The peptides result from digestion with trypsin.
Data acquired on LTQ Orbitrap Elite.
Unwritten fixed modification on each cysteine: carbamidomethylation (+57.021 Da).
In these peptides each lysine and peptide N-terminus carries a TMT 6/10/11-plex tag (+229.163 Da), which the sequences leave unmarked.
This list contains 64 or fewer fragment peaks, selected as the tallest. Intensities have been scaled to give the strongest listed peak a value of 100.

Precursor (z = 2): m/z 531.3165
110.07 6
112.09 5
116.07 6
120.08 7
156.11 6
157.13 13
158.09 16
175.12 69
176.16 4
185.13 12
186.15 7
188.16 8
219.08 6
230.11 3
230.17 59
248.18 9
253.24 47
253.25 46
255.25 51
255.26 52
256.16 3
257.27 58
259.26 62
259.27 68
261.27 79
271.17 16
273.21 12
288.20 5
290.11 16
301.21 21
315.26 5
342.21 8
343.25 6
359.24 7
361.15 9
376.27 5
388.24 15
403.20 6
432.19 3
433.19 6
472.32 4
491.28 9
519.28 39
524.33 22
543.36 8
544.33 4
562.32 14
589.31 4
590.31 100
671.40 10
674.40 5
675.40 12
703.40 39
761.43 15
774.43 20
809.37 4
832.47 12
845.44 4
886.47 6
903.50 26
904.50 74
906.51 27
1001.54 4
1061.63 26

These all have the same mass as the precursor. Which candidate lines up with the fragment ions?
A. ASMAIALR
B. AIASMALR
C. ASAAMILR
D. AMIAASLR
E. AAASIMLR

A fits best.

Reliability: secure, 99%
Peak labels: 112.09 [immonium R-NH3] | 158.09 [y1-NH3] | 175.12 [y1] | 230.17 [intact tag] | 256.16 [internal-AIA] | 271.17 [y2-NH3] | 273.21 [a1] | 288.20 [y2] | 290.11 [internal-SMA] | 301.21 [b1] | 342.21 [y3-NH3] | 359.24 [y3] | 388.24 [b2] | 403.20 [internal-SMAI] | 472.32 [y4] | 491.28 [a3] | 519.28 [b3] | 543.36 [y5] | 562.32 [a4] | 590.31 [b4] | 674.40 [y6] | 675.40 [a5] | 703.40 [b5] | 761.43 [y7] | 774.43 [b6] | 1061.63 [precursor]